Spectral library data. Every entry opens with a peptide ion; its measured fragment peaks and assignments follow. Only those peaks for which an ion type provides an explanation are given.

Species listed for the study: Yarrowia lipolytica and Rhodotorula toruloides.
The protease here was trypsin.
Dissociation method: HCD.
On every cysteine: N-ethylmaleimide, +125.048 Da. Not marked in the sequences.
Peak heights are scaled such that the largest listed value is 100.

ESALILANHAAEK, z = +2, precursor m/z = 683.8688
110.070 6 H immonium
129.101 4 y1-H2O
130.085 4 y1-NH3
147.112 9 y1
185.128 3 int AL
199.070 4 b2-H2O
217.081 4 b2
258.141 4 y2-H2O
270.107 18 b3-H2O
272.158 3 int SAL
276.154 4 y2
288.118 29 b3
347.191 5 y3
373.208 12 a4
383.191 10 b4-H2O
385.246 4 int SALI
401.202 29 b4
418.232 6 y4
427.228 3 y8²⁺
483.771 4 y9²⁺
486.287 4 a5
496.275 8 b5-H2O
514.286 13 b5
540.312 12 y10²⁺
555.287 9 y5
575.833 12 y11²⁺
619.352 4 y12²⁺
669.332 20 y6
674.864 22 prec-H2O²⁺
740.368 48 y7
853.452 100 y8
949.504 6 b9
966.537 61 y9
1079.622 14 y10
1150.644 6 y11
1220.625 7 b12
Confidence: very strong, 99%

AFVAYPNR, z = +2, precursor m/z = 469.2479
120.080 27 F immonium
136.075 12 Y immonium
143.117 5 int VA-CO
171.112 6 int VA
175.118 7 y1
191.117 61 a2
219.112 48 b2
219.149 5 int FV-CO
247.143 3 int FV
275.141 5 y4²⁺
289.158 2 y2
318.180 17 b3
360.196 2 y6²⁺
369.185 8 y3-NH3
386.213 35 y3
389.217 3 b4
532.248 3 y4-NH3
549.277 45 y4
603.294 2 y5-NH3
620.315 100 y5
719.382 72 y6
849.413 2 y7-NH3
866.452 1 y7
Confidence: very strong, 99%

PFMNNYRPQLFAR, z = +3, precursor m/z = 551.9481
120.080 3 F immonium
175.118 3 y1
217.132 24 a2
245.127 11 b2
444.263 2 y7²⁺
525.794 5 y8²⁺
546.273 2 prec-NH3³⁺
582.815 7 y9²⁺
639.837 28 y10²⁺
696.844 4 y11-NH3²⁺
705.357 100 y11²⁺
731.418 8 y6
770.379 4 y12-NH3²⁺
778.891 97 y12²⁺
870.492 1 y7-NH3
1033.549 1 y8-NH3
1147.587 1 y9-NH3
Confidence: very strong, 99%